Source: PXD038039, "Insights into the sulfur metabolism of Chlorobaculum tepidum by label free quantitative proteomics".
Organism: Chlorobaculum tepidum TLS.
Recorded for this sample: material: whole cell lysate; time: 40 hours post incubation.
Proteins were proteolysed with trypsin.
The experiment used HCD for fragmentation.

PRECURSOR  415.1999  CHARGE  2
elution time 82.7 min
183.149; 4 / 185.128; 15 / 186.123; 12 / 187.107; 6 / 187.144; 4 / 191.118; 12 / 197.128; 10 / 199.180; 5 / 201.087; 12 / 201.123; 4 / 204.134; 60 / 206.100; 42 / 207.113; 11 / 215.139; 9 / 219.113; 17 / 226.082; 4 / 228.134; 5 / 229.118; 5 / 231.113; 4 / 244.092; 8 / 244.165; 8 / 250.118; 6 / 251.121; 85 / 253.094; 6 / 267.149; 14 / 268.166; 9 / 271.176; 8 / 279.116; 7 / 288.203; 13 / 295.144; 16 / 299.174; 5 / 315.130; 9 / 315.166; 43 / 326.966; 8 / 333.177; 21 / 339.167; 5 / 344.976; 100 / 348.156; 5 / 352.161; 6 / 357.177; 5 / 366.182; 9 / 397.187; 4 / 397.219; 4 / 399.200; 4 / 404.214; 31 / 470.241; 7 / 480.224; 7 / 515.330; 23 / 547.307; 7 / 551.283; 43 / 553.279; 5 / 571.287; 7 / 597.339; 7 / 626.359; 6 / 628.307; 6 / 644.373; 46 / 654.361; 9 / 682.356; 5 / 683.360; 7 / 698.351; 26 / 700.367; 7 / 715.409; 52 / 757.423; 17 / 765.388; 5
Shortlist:
1. MFFAEGK, almost certain
Modified residues: none | Chemical formula: C39H56N8O10S | Calculated monoisotopic mass: 828.3840 Da | Precursor error: +1.5 ppm | Explained intensity: 36% | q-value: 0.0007 | Protein match: Organic solvent tolerance-like N-terminal domain-containing protein (CT2096, Q8KAR0) | Taxon: Chlorobaculum tepidum | Precursor neutral mass: 828.385 Da | Order not shown by the fragments: G6-K7
Fragment matches:
183.149; 4 unknown / 185.128; 15 unknown / 186.123; 12 y2-18 / 187.107; 6 y2-17 / 187.144; 4 unknown / 191.118; 12 unknown / 197.128; 10 unknown / 199.180; 5 unknown / 201.087; 12 unknown / 201.123; 4 unknown / 204.134; 60 y2 / 206.100; 42 unknown / 207.113; 11 unknown / 215.139; 9 unknown / 219.113; 17 unknown / 226.082; 4 unknown / 228.134; 5 unknown / 229.118; 5 unknown / 231.113; 4 unknown / 244.092; 8 unknown / 244.165; 8 unknown / 250.118; 6 unknown / 251.121; 85 a2 / 253.094; 6 unknown / 267.149; 14 unknown / 268.166; 9 unknown / 271.176; 8 unknown / 279.116; 7 b2 / 288.203; 13 unknown / 295.144; 16 unknown / 299.174; 5 unknown / 315.130; 9 unknown / 315.166; 43 y3-18 / 326.966; 8 unknown / 333.177; 21 y3 / 339.167; 5 unknown / 344.976; 100 unknown / 348.156; 5 internal FAE / 352.161; 6 unknown / 357.177; 5 unknown / 366.182; 9 internal FFA / 397.187; 4 unknown / 397.219; 4 unknown / 399.200; 4 unknown / 404.214; 31 y4 / 470.241; 7 unknown / 480.224; 7 unknown / 515.330; 23 unknown / 547.307; 7 unknown / 551.283; 43 y5 / 553.279; 5 unknown / 571.287; 7 unknown / 597.339; 7 unknown / 626.359; 6 unknown / 628.307; 6 unknown / 644.373; 46 unknown / 654.361; 9 unknown / 682.356; 5 unknown / 683.360; 7 unknown / 698.351; 26 y6 / 700.367; 7 unknown / 715.409; 52 unknown / 757.423; 17 unknown / 765.388; 5 unknown